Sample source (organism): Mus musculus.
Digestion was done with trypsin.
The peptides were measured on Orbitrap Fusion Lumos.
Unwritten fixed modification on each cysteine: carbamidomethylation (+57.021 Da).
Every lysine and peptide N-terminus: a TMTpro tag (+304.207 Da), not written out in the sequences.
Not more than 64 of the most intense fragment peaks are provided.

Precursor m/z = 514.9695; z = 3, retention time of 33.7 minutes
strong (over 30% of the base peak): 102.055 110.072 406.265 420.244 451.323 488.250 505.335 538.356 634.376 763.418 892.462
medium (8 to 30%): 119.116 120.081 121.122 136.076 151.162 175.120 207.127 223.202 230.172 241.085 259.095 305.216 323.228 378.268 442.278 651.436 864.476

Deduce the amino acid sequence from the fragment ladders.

Neutral precursor mass: 1541.887 Da, from m/z 514.9695 at charge 3+.

The y series is read from the C-terminus and starts from water plus a proton (19.018):
y1 451.323: +432.305 = K(+304.21)
y2 538.356: +87.033 = S
y3 651.436: +113.080 = L/I
Difference between MH+ and the last y ion: 891.46 = a gap of unknown composition

Starting from a proton (1.007), the b series reads from the N-terminus:
b1 406.265: +405.258 = T with the terminal +304.21
b2 505.335: +99.070 = V
b3 634.376: +129.041 = E
b4 763.418: +129.042 = E
b5 892.462: +129.044 = E
Last b -> MH+ - H2O (whole peptide): 632.42 = a gap of unknown composition

The matched sequence, TVEEELSK, has a theoretical mass of 1541.880 Da. Telling L from I takes more than these masses.

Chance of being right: 0.99
Marked peaks: y1 (451.323); y2 (538.356); y3 (651.436); b1 (406.265); b2 (505.335); b3 (634.376); b4 (763.418); b5 (892.462); a1 (378.268); internal EE-H2O (241.085); internal EE (259.095); immonium E (102.055); intact tag (305.216)